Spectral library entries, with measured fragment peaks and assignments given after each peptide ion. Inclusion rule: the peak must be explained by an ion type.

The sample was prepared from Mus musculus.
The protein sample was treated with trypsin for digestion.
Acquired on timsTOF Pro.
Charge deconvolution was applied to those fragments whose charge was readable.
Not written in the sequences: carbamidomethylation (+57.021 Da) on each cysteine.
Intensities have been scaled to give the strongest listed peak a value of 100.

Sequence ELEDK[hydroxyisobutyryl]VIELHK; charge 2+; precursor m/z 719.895
397.254	2	y3
508.282	1	y4-18
526.295	2	y4
621.369	1	y5-18
639.384	8	y5
683.325	4	b5-18
738.448	4	y6
782.388	2	b6-18
800.399	3	b6
952.582	6	y7
1025.505	1	b8-17
1067.610	6	y8
1178.639	3	y9-18
1196.652	9	y9
1309.734	5	y10
1438.782	100	p
Estimated confidence: 0.90